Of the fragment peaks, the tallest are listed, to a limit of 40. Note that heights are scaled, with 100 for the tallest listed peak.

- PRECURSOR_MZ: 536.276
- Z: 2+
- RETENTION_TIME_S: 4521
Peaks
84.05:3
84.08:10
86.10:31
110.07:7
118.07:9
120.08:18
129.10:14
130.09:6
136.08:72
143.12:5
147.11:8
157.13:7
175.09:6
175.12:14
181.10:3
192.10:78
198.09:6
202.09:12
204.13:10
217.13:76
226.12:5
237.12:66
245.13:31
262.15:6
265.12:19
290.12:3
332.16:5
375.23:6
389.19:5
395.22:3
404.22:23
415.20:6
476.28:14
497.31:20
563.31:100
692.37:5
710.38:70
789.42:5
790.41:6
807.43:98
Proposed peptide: YTPFSTISR (0.99)
Modifications: none; Explained intensity: 66%; Cleavages seen: 7 of 8; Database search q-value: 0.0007; Neutral mass: 1070.537 Da; Stretches of unproven order: Y1-T2
Assignments: 86.10 is L/I immonium, 120.08 is F immonium, 136.08 is Y immonium, 175.12 is y1, 237.12 is a2, 245.13 is y2-NH3, 262.15 is y2, 265.12 is b2, 332.16 is internal PFS, 375.23 is y3, 395.22 is y7-H2O(2+), 404.22 is y7(2+), 476.28 is y4, 563.31 is y5, 692.37 is y6-H2O, 710.38 is y6, 789.42 is y7-H2O, 790.41 is y7-NH3, 807.43 is y7

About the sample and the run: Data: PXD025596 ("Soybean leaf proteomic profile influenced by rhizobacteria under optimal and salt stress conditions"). Derived from Glycine max. Sample conditions: material: leaf; setting: growth chamber, vermiculite; time: 28 days after planting. The peptides result from digestion with trypsin. The instrument was Q Exactive HF.